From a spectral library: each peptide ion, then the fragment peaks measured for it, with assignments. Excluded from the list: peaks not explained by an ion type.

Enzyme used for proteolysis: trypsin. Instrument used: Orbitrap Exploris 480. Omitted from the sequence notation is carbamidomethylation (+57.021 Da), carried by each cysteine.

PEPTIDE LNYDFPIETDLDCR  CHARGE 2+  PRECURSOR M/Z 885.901
120.081 11 = imm. F
136.076 7 = imm. Y
211.108 5 = b2-NH3
228.135 23 = b2
335.150 16 = y2
506.225 6 = b4
563.260 7 = y4
779.332 7 = y6
908.376 12 = y7
1021.466 8 = y8
1118.515 100 = y9
1265.580 15 = y10
1380.594 12 = y11
1543.677 4 = y12
Chance of being right: 99%

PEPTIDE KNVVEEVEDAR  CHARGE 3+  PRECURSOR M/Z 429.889
112.087 1 = imm. R-NH3
158.092 6 = y1-NH3
175.119 18 = y1
201.123 9 = int. VE-CO
211.108 1 = int. VE-H2O
225.134 1 = b2-H2O
226.119 2 = b2-NH3
229.118 5 = int. VE
229.130 5 = y2-NH3
231.097 2 = int. EE-CO
241.082 5 = int. EE-H2O
243.146 5 = b2
245.077 2 = int. ED
246.156 100 = y2
259.092 5 = int. EE
313.187 5 = int. NVV
314.219 3 = a3
324.203 6 = b3-H2O
325.186 5 = b3-NH3
340.150 2 = int. VEE-H2O
342.213 22 = b3
344.158 2 = y3-NH3
358.158 3 = int. VEE
361.183 36 = y3
413.287 6 = a4
423.271 2 = b4-H2O
424.254 6 = b4-NH3
441.282 27 = b4
442.229 1 = int. NVVE
457.228 2 = int. VVEE
472.215 20 = y4-H2O
490.225 99 = y4
542.328 4 = a5
552.315 3 = b5-H2O
553.302 3 = b5-NH3
570.324 29 = b5
589.294 40 = y5
671.372 6 = a6
681.356 8 = b6-H2O
699.366 44 = b6
718.335 15 = y6
780.427 2 = b7-H2O
798.435 5 = b7
829.367 2 = y7-H2O
847.374 5 = y7
Chance of being right: 99%

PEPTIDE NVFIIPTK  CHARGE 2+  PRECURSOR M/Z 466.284
120.081 16 = imm. F
129.102 7 = y1-H2O
130.086 3 = y1-NH3
147.113 11 = y1
171.113 2 = int. PT-CO
183.149 2 = int. IP-CO
186.124 83 = a2
199.108 6 = int. PT
199.180 2 = int. II-CO
211.144 2 = int. IP
214.119 16 = b2
219.149 2 = int. VF-CO
227.175 1 = int. II
230.150 2 = y2-H2O
233.165 7 = int. FI-CO
247.145 1 = int. VF
248.161 8 = y2
261.160 13 = int. FI
327.202 8 = y3-H2O
345.213 100 = y3
361.187 6 = b3
374.243 2 = int. FII
440.289 2 = y4-H2O
458.297 22 = y4
571.381 14 = y5
718.449 47 = y6
Chance of being right: 99%

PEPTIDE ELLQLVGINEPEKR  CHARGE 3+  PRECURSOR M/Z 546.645
175.119 18 = y1
215.139 52 = a2
225.123 8 = b2-H2O
243.134 13 = b2
303.215 8 = y2
338.207 7 = b3-H2O
341.218 10 = int. QLV
355.234 8 = int. LLQ
529.309 26 = y4
658.354 7 = y5
755.371 9 = y6-NH3
772.395 49 = y6
885.481 8 = y7
942.502 100 = y8
1041.569 59 = y9
1154.657 32 = y10
1265.686 30 = y11-NH3
Chance of being right: 99%